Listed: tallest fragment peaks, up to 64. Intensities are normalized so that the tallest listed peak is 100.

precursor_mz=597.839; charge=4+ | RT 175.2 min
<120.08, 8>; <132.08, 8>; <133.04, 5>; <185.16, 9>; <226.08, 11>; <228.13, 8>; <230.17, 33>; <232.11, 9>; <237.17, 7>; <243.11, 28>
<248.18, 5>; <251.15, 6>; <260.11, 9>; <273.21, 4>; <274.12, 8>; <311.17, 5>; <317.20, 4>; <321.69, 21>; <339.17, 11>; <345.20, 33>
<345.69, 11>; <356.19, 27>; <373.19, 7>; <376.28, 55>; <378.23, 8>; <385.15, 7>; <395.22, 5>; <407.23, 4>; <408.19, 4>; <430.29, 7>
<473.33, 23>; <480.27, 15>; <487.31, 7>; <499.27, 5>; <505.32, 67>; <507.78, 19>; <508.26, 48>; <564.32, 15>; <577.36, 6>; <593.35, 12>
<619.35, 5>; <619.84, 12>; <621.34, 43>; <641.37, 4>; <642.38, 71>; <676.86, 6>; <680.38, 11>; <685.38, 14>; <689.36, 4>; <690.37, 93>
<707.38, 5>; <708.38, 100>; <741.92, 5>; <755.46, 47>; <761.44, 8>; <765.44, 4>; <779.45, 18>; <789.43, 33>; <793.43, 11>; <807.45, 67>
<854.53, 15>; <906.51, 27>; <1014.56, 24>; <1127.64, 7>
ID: (tmt)-DYLSVVLNQLC(cam)VLHEK(tmt) (confidence 99%)
Modified residues: a TMT 6/10/11-plex tag on the N-terminus, carbamidomethylation on C11 and a TMT 6/10/11-plex tag on K16
Formula: C102[13C]8H180N24[15N]2O30S
Monoisotopic mass: 2387.3288 Da
Protein: Albumin (ALB, P02768)
Cleavage: one end was not made by the enzyme
Residues whose order the peaks leave open: N8-Q9
Fragment assignments:
  133.04 C(cam) immonium
  228.13 internal LN
  230.17 cleaved tag
  232.11 internal C(cam)V-CO
  243.11 internal NQ
  251.15 internal LH
  260.11 internal C(cam)V
  274.12 internal LC(cam)
  317.20 a1+
  321.69 y3++
  345.20 b1+
  356.19 internal LNQ
  373.19 internal LC(cam)V
  376.28 y1+
  378.23 y4++
  480.27 a2+
  487.31 y2-H2O+
  499.27 y6-NH3++
  505.32 y2+
  507.78 y6++
  508.26 b2+
  564.32 y7++
  593.35 a3+
  619.35 y8-H2O++
  619.84 y8-NH3++
  621.34 b3+
  642.38 y3+
  676.86 y9-NH3++
  680.38 a4+
  685.38 y9++
  690.37 b4-H2O+
  708.38 b4+
  741.92 y10++
  755.46 y4+
  779.45 a5+
  789.43 b5-H2O+
  807.45 b5+
  854.53 y5+
  906.51 b6+
  1014.56 y6+
  1127.64 y7+

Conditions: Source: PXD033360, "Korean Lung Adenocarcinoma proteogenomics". Sample origin: Homo sapiens. The sample: material: lung tissue; clinical group: never-smoker lung adenocarcinoma without EGFR or ALK alteration; extract: tryptic peptides, high-pH reversed-phase fraction, global proteome; fraction: 1. Proteolysis: trypsin. Acquired on Q Exactive with HCD.